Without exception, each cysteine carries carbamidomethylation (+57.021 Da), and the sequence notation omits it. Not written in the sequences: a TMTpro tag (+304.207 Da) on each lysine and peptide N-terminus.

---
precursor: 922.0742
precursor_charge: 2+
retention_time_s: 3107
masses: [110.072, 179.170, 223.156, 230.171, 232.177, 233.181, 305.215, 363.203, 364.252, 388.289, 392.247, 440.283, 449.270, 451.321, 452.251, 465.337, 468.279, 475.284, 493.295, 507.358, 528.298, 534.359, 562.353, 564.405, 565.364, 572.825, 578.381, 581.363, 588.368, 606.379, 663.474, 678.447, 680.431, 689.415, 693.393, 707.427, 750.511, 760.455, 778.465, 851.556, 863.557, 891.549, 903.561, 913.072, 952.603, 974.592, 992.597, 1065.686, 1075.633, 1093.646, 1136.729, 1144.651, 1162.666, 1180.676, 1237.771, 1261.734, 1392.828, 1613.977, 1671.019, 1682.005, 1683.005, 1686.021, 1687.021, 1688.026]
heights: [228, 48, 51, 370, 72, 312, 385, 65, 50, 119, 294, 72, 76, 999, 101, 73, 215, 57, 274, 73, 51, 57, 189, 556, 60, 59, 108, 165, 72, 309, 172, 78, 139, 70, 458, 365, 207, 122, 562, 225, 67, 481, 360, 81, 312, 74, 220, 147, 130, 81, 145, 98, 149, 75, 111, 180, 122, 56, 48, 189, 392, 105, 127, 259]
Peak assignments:
451.32  y(1)
564.41  y(2)
663.47  y(3)
750.51  y(4)
851.56  y(5)
952.60  y(6)
1065.69  y(7)
1136.73  y(8)
1237.77  y(9)
392.25  b(1)
493.30  b(2)
606.38  b(3)
707.43  b(4)
778.47  b(5)
891.55  b(6)
992.60  b(7)
1093.65  b(8)
1180.68  b(9)
1392.83  b(11)
475.28  b(2)-18
588.37  b(3)-18
689.42  b(4)-18
760.46  b(5)-18
974.59  b(7)-18
1075.63  b(8)-18
1162.67  b(9)-18
1261.73  b(10)-18
364.25  a(1)
578.38  a(3)
863.56  a(6)
913.07  parent-18^2+
305.22  tag ion
Possible peptides: {"STLTALTTSVLK": "very strong"}
Modifications: only the fixed ones
Error: +0.8 ppm
Share of listed intensity explained: 60%
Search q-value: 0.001
Protein match: CD81 antigen (CD81, P60033)
Position in protein: 160-171
Organism: Homo sapiens
Precursor neutral mass: 1842.134 Da
Peptide ends: one end was not made by the enzyme

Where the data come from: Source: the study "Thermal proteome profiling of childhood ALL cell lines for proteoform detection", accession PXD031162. Taxonomy: Homo sapiens. Conditions of this sample: material: cells; health: childhood B cell precursor acute lymphoblastic leukemia; extract: soluble protein after heat treatment; fraction: 56. Protease: trypsin. Data were collected with HCD fragmentation on Q Exactive HF.